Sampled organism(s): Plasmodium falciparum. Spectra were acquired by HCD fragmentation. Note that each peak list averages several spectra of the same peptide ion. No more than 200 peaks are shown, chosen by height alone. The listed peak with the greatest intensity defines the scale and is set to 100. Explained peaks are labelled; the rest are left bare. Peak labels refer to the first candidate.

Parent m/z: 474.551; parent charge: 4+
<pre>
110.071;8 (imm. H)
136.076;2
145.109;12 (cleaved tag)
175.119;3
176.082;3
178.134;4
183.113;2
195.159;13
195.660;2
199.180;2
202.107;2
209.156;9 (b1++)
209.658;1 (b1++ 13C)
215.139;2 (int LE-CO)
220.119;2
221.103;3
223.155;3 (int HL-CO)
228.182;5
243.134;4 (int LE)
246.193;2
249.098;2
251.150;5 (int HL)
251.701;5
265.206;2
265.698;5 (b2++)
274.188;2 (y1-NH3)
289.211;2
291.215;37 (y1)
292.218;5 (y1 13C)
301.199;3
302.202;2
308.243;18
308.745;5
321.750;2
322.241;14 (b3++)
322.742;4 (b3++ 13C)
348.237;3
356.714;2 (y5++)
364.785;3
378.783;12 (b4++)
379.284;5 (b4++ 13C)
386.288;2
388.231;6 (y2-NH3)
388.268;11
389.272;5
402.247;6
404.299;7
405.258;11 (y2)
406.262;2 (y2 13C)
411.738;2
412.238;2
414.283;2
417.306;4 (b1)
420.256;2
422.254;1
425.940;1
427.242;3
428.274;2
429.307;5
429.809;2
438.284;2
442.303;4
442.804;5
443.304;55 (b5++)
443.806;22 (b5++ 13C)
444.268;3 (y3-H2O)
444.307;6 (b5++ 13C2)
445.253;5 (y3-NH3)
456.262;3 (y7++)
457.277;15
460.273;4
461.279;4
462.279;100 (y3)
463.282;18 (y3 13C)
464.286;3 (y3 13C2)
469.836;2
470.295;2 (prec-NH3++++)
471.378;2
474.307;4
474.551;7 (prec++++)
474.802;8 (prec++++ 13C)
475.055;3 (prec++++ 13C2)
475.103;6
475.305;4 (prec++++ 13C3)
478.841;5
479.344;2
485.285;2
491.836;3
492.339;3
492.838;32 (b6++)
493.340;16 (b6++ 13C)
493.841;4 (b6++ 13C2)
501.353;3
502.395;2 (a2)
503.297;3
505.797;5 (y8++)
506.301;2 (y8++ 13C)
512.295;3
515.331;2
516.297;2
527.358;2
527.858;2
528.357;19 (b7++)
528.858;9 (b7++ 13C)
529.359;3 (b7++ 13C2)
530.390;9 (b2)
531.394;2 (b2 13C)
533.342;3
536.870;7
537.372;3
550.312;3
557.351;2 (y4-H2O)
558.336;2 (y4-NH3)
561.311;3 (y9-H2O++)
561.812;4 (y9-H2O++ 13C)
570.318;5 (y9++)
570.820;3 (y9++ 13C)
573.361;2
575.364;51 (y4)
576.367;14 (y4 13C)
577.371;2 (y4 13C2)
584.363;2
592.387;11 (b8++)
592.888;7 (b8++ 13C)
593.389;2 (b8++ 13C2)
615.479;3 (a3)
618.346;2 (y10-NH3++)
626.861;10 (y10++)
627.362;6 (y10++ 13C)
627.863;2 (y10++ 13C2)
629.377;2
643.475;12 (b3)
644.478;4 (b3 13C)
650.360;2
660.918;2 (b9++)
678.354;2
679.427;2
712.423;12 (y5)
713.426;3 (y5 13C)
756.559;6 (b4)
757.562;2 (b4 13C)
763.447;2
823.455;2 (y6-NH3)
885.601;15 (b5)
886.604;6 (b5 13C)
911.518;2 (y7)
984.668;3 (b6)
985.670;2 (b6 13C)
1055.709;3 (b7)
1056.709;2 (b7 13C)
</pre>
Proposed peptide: [+144.1021]-K[+144.1021]LILEVAQHLGNK[+144.1021], probability 99%
Modifications: an iTRAQ 4-plex tag on the N-terminus, an iTRAQ 4-plex tag on K1 and an iTRAQ 4-plex tag on K13 | Elemental formula: C78[13C]9H151N22[15N]3O21 | Backbone bonds with an ion: 12 of 12 | Residues the ladder does not order: none